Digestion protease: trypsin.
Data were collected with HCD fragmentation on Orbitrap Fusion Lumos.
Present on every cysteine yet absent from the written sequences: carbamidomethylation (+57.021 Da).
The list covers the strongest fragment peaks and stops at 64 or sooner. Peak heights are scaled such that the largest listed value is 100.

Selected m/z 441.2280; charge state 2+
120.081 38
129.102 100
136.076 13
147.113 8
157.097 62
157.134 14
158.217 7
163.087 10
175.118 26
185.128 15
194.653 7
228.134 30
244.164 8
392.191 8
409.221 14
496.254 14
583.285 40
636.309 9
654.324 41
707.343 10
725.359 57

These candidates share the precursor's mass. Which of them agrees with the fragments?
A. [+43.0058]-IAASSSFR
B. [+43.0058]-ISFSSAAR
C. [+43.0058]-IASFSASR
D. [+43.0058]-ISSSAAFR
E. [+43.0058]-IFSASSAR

Answer A: [+43.0058]-IAASSSFR.

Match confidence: 0.90
Fragment annotation: 120.081 -> immonium F, 129.102 -> a1+, 157.097 -> b1+, 175.118 -> y1+, 228.134 -> b2+, 392.191 -> y3-NH3+, 409.221 -> y3+, 496.254 -> y4+, 583.285 -> y5+, 636.309 -> y6-H2O+, 654.324 -> y6+, 707.343 -> b7+, 725.359 -> y7+